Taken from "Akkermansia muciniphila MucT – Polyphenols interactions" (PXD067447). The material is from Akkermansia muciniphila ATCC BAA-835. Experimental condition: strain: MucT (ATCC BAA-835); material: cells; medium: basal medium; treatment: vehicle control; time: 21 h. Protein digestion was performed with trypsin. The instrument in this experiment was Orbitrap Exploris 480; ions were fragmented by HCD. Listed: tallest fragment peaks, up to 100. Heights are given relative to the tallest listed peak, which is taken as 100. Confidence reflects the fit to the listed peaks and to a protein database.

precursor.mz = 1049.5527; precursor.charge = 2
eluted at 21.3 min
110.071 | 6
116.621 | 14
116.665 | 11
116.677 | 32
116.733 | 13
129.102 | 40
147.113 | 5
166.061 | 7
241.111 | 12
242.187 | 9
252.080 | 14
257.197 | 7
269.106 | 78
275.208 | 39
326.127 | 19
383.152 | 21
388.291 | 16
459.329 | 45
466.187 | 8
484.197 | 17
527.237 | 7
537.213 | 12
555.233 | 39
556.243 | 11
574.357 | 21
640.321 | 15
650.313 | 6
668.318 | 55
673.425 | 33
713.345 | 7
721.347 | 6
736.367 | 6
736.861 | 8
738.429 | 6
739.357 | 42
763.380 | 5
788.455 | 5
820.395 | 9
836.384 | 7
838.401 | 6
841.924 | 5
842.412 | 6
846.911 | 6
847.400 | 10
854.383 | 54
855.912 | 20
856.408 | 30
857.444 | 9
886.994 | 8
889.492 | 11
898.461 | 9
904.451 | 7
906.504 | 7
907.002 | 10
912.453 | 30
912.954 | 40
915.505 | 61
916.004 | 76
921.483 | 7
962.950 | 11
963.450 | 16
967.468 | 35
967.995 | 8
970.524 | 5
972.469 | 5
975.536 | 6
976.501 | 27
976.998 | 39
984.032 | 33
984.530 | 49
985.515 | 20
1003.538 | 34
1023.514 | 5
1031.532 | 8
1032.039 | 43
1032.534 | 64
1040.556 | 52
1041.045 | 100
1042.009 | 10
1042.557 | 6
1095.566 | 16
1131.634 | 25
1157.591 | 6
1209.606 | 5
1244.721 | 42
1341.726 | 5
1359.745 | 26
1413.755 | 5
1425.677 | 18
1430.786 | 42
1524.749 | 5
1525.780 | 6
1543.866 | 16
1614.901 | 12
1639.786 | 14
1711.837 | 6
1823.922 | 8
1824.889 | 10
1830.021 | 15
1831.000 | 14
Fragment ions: 147.113 = y1, 275.208 = y2, 388.291 = y3, 459.329 = y4, 574.357 = y5, 673.425 = y6, 788.455 = y7, 889.492 = y8, 1003.538 = y9, 1131.634 = y10, 1244.721 = y11, 1359.745 = y12, 1430.786 = y13, 1543.866 = y14, 1614.901 = y15, 886.994 = y17^2, 915.505 = y18^2, 984.032 = y19^2, 269.106 = b2, 326.127 = b3, 383.152 = b4, 484.197 = b5, 555.233 = b6, 668.318 = b7, 739.357 = b8, 854.383 = b9, 967.468 = b10, 1095.566 = b11, 1209.606 = b12, 1425.677 = b14, 713.345 = b14^2, 1524.749 = b15, 1639.786 = b16, 820.395 = b16^2, 855.912 = b17^2, 912.453 = b18^2, 976.501 = b19^2, 129.102 = y1-18, 257.197 = y2-18, 1341.726 = y12-18, 1413.755 = y13-17, 906.504 = y18-18^2, 466.187 = b5-18, 650.313 = b7-18, 721.347 = b8-18, 836.384 = b9-18, 846.911 = b17-18^2, 847.400 = b17-17^2, 967.995 = b19-17^2, 241.111 = a2, 527.237 = a6, 640.321 = a7, 1040.556 = prec-18^2, 1041.045 = prec-17^2, 242.187 = internal LK, 110.071 = immonium H, 856.408 = b17^2 M+1, 907.002 = y18-18^2 M+1, 912.954 = b18^2 M+1, 916.004 = y18^2 M+1, 976.998 = b19^2 M+1, 984.530 = y19^2 M+1
Rank 1: MHGGTALADLKNTDVDALKK
Probability: 99%
Could also be: -
PTMs: none
Chemical formula: C89H152N26O30S
Calculated mass: 2097.0888 Da
Mass error: +1.0 ppm
Share of listed intensity explained: 77%
Bonds covered: 19 of 19
Protein: Formate--tetrahydrofolate ligase (fhs, B2UN63)
Residues: 338-357
Organism: Akkermansia muciniphila